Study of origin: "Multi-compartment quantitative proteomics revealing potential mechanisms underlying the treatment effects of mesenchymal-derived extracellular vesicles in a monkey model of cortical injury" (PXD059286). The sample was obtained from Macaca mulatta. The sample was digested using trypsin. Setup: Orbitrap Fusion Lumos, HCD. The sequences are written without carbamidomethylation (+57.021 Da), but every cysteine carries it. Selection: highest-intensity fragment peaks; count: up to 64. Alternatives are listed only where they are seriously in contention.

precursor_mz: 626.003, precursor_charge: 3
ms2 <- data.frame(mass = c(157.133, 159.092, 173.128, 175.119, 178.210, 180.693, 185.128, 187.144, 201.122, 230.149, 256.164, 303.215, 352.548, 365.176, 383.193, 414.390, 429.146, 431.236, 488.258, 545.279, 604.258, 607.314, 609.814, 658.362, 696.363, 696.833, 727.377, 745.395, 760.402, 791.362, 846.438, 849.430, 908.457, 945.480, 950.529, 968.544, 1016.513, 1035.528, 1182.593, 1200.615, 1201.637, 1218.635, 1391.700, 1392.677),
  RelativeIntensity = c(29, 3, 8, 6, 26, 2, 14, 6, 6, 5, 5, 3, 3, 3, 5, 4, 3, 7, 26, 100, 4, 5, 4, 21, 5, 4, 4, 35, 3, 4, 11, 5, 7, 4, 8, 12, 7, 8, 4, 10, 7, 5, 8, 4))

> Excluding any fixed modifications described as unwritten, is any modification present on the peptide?
No, nothing to report.

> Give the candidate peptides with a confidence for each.
ALATKPGLDTYSLGGGGAAR
Reliability: high

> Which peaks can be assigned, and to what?
a2: 157.13
internal-SL-CO: 173.13
y1: 175.12
b2: 185.13
internal-SL: 201.12
internal-TK: 230.15
b3: 256.16
internal-PGLD: 383.19
y5: 431.24
y6: 488.26
y7: 545.28
y8: 658.36
y9-H2O: 727.38
y9: 745.40
y16^2+: 760.40
y18^2+: 846.44
y10: 908.46
b10-H2O: 950.53
b10: 968.54
b12-H2O: 1200.62
b12: 1218.64
y15: 1391.70

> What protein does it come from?
Alpha-N-acetylglucosaminidase (NAGLU, A0A5F8AMJ9), residues 55 to 74.

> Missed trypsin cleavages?
The peptide contains none.